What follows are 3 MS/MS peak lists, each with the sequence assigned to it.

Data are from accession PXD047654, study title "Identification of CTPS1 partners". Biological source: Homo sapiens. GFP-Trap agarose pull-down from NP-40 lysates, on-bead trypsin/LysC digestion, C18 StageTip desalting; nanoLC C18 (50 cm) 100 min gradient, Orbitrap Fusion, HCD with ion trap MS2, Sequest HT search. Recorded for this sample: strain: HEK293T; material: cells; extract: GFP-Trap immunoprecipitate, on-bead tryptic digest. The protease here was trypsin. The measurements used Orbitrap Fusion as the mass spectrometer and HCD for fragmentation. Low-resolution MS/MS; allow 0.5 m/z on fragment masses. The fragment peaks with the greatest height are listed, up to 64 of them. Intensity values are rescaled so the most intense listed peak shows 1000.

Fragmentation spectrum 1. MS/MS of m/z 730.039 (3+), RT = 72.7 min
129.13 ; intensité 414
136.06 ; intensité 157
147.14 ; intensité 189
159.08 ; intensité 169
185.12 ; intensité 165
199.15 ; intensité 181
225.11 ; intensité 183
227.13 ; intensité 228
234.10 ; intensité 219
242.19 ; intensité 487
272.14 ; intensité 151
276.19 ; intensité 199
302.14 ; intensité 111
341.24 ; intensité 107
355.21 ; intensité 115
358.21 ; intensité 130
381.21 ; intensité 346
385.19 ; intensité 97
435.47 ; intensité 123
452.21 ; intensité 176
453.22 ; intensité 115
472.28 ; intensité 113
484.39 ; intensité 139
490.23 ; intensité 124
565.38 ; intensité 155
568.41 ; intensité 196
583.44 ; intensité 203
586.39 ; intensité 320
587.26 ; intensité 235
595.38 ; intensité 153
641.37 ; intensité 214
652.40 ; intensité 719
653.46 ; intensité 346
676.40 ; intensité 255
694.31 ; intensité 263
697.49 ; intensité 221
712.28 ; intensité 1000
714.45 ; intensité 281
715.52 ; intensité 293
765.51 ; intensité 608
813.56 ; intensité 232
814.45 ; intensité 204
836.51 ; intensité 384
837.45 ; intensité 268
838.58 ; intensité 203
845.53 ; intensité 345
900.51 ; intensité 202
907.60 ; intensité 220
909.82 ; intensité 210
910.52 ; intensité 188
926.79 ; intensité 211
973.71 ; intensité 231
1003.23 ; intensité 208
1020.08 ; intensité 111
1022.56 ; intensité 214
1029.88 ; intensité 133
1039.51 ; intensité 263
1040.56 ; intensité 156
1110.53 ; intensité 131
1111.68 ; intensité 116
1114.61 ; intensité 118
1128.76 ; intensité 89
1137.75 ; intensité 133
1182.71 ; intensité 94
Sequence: IQFKYSGPEDDAAISLAFSK via the M+1 peak
P(correct): 99%
Elemental formula: C100H151N23O32 | Monoisotopic mass: 2186.0895 Da | Intensity explained: 45% | Taxon: Homo sapiens | Residues the ladder does not order: I1-Q2, F3-D10
Matched peaks: y1 +K = 147.14, y2 +S = 234.10, y3 +F = 381.21, y4 +A = 452.21, y5 +L = 565.38, y6 +S = 652.40, y7 +I = 765.51, y8 +A = 836.51, y9 +A = 907.60, y10 +D = 1022.56, y18^2+ = 973.71, b2 +IQ = 242.19, b10^2+ = 583.44, b12^2+ +DA = 676.40, b13^2+ +A = 712.28, y1-H2O = 129.13, b2-NH3 = 225.11, imm. Y = 136.06, y6 isotope = 653.46

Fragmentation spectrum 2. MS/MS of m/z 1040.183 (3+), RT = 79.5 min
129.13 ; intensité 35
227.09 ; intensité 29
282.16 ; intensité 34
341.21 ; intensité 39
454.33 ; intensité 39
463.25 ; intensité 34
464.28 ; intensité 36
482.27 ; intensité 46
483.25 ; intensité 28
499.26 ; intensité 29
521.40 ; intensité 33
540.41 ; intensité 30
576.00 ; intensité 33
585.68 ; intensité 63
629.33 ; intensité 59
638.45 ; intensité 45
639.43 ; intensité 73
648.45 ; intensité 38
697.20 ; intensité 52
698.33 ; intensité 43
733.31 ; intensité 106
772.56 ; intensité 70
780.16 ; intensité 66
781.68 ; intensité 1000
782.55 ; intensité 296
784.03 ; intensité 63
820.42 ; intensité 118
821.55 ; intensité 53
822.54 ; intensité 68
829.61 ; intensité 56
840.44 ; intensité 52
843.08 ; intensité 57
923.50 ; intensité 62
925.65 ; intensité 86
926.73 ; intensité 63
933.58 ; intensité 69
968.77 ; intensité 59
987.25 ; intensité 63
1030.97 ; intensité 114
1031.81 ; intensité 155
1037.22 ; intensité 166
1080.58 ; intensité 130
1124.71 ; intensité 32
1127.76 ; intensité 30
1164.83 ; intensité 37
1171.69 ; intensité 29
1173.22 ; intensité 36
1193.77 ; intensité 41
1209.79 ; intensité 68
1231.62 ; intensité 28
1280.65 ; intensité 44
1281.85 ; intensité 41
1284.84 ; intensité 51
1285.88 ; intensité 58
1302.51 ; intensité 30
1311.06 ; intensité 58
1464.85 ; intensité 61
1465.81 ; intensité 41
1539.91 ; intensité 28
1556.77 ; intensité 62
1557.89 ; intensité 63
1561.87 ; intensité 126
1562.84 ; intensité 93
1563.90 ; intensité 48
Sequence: ASNPEPSFKANENGLPPSSIFLSPNEAFR via the M+1 peak
P(correct): 90%
Elemental formula: C139H209N37O45 | Monoisotopic mass: 3116.5203 Da | Intensity explained: 44% | Taxon: Homo sapiens | Residues the ladder does not order: A1-E5, P6-E12, N13-L15, P17-S18, S19-I20, P24-R29
Matched peaks: y6 = 733.31, y7 +S = 820.42, y8 +L = 933.58, y9 +F = 1080.58, y11 +SI = 1280.65, y13 +PS = 1464.85, y14 +P = 1561.87, y14^2+ = 781.68, y17^2+ +NGL = 923.50, b5 = 499.26, b15 = 1556.77, b5-NH3 = 482.27, y7 isotope = 821.55, y11 isotope = 1281.85, y13 isotope = 1465.81, b15 isotope = 1557.89, y14 isotope = 1562.84

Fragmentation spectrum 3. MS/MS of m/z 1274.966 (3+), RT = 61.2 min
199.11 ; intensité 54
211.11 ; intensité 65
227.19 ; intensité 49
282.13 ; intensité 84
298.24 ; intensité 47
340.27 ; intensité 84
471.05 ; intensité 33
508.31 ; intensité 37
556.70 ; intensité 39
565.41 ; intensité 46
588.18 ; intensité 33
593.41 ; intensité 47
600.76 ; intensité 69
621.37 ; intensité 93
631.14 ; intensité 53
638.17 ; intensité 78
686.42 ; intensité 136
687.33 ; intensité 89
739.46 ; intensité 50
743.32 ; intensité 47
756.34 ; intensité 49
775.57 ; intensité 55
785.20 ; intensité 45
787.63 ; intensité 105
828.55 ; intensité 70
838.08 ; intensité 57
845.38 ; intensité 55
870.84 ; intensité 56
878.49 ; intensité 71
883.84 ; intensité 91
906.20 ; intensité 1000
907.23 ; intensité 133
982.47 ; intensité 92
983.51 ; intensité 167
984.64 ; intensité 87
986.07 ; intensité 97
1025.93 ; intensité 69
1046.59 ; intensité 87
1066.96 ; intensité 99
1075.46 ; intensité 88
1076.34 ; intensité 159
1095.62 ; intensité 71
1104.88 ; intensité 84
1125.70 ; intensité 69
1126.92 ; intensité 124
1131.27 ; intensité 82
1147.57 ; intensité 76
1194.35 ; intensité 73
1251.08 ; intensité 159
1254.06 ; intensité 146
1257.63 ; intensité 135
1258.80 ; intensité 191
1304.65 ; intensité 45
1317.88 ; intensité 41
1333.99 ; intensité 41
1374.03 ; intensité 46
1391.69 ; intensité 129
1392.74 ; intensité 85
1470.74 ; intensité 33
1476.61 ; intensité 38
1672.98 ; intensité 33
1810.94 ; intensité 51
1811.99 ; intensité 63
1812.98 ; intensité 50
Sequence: TNM[Oxidation]SSVKNPESTVPIAPELPPSTSTEQPVTPEPTSR via the M+1 peak
P(correct): 90%
Elemental formula: C162H265N43O61S | Monoisotopic mass: 3820.8677 Da | Intensity explained: 38% | Taxon: Homo sapiens | Residues the ladder does not order: T1-N8, P9-V13, P14-A16, P17-L19, P20-Q27, P28-V29, P31-R36
Matched peaks: y6 = 686.42, y7 +T = 787.63, y9 +PV = 983.51, y17 = 1810.94, y17^2+ = 906.20, y20^2+ +PEL = 1075.46, b8 = 878.49, b13 = 1391.69, b16 +PIA = 1672.98, b2-NH3 = 199.11, b14-H2O = 1470.74, y20-H2O^2+ or y20-NH3^2+ = 1066.96, y9 isotope = 984.64, b13 isotope = 1392.74, y17 isotope = 1811.99